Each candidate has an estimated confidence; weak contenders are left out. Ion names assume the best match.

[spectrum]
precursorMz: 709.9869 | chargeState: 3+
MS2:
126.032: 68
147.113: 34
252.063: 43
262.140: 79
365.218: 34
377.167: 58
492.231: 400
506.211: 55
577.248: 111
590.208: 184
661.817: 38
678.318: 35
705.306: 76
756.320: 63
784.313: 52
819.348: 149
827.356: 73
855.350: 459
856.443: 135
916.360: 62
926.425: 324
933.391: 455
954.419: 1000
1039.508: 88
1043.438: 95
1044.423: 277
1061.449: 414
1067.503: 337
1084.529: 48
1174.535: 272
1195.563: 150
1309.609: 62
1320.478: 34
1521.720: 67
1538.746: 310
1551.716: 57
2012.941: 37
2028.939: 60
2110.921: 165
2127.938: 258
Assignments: y1 +K = 147.113 | y2 +D = 262.140 | y3 +D = 377.167 | y4 +E = 506.211 | y5 +A = 577.248 | y6 +Q = 705.306 | y7 +N = 819.348 | y8 +N = 933.391 | y9 +Q = 1061.449 | y10 +I = 1174.535 | y14 = 1538.746 | b4 = 590.208 | b6 +PP = 784.313 | b7 +A = 855.350 | b8 +V = 954.419 | b9 +I = 1067.503 | b10 +Q = 1195.563 | b11 +N = 1309.609 | b13 +NQ = 1551.716 | y8-17 = 916.360 | y9-18 = 1043.438 | y9-17 = 1044.423 | y14-17 = 1521.720 | b4-98 = 492.231 | b8-98 = 856.443 | a6 = 756.320 | a7 = 827.356 | a8 = 926.425 | a9 = 1039.508 | parent = 2127.938 | int PPAV = 365.218
Suggested sequence: DRHT(ph)PPAVIQNNQAEDDK
Estimated confidence: 0.99
Chemical formula: C84H135N28O35P
Error: +0.3 ppm
Explained intensity: 92%
Bonds covered: 13 of 17
Source protein: GYF domain-containing protein (A0A913YUP2)
Protein positions: 389-406
Stretches of unproven order: D1-T4

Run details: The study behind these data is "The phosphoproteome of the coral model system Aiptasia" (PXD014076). Sample species: Exaiptasia diaphana. The sample: material: whole anemones; extract: TiO2 phosphopeptide enrichment after high pH fractionation. Protease for the digest: trypsin. These are deconvoluted peaks, so an ion of higher charge, the precursor included, can appear at its 1+ m/z.